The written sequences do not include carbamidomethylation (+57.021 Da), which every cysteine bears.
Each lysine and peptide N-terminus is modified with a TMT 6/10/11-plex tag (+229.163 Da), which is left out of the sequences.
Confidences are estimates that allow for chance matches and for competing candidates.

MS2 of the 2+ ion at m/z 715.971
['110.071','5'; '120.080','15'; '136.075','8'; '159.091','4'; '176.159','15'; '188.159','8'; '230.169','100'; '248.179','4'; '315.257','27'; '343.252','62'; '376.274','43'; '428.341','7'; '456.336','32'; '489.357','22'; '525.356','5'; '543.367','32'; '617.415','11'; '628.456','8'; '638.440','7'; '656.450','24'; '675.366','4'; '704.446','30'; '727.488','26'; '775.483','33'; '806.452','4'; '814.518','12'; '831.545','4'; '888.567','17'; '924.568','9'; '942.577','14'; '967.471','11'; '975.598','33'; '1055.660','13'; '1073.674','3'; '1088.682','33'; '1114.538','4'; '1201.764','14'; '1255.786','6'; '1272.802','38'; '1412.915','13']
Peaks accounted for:
intact tag	230.17
a1	315.26
b1	343.25
y1	376.27
a2	428.34
b2	456.34
y2	489.36
b3-H2O	525.36
b3	543.37
y3	617.42
a4	628.46
b4-H2O	638.44
b4	656.45
y4	704.45
b5	727.49
y5	775.48
b6	814.52
y6	888.57
b7-H2O	924.57
b7	942.58
y7	975.60
b8	1055.66
y8	1088.68
First choice: LLSLASQLK [confident, 99%]
Elemental formula: C60[13C]8H121N13[15N]2O17
Calculated monoisotopic mass: 1429.9274 Da
Bond coverage: 8 of 8
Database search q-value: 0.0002
Protein match: Solute carrier family 12 member 9 (NEMVEDRAFT_v1g246035, A7SLI2)
Residues: 535-543

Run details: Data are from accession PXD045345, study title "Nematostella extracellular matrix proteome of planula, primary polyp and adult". organism=Nematostella vectensis. The sample: material: decellularized mesoglea (extracellular matrix). The protease used was trypsin. Run on Q Exactive.